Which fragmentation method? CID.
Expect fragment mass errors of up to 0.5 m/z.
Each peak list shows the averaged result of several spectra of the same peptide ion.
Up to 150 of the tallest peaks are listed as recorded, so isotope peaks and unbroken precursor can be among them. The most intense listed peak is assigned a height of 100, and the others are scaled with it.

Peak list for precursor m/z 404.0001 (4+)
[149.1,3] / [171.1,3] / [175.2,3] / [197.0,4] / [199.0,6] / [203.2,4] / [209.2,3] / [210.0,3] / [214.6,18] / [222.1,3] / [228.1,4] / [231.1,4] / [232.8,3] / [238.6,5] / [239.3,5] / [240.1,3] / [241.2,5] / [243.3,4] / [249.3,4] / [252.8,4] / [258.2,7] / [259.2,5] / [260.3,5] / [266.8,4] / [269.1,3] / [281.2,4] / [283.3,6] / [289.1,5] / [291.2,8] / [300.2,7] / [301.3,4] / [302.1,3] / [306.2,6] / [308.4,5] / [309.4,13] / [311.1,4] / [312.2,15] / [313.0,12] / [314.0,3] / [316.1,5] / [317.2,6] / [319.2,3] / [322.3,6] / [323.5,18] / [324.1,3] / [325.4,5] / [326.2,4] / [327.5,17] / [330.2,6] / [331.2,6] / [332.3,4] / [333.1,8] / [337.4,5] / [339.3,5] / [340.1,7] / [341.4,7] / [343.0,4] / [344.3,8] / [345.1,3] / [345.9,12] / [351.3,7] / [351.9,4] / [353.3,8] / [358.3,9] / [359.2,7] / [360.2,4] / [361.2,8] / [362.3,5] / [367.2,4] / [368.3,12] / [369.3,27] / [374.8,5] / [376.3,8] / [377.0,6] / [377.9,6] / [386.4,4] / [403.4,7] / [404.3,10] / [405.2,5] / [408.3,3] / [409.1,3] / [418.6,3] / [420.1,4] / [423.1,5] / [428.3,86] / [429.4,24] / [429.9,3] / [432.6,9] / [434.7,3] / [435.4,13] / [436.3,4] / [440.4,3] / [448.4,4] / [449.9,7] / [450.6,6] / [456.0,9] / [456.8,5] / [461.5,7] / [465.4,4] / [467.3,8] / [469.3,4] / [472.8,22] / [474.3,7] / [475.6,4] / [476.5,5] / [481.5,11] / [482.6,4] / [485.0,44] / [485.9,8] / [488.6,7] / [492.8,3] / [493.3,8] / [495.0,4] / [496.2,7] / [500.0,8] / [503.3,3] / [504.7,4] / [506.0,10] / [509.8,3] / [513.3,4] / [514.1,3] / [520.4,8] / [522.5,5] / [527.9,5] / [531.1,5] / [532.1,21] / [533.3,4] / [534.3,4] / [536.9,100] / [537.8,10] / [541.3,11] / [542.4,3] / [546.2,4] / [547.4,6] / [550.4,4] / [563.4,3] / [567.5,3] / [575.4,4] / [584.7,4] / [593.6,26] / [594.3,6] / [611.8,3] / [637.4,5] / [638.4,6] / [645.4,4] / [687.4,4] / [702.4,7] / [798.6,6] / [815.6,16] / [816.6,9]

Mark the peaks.
428.3: y4 | 485.0: y9++ | 435.4: b4 | 645.4: b6 | 323.5: b6++ | 702.4: b7 | 815.6: b8 | 472.8: b9++ | 536.9: b10++ | 593.6: b11++ | 541.3: y5 or y10++ | 429.4: y4 13C | 436.3: b4 13C | 816.6: b8 13C

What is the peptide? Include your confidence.
AHLLPLGIEQLPALK [99%]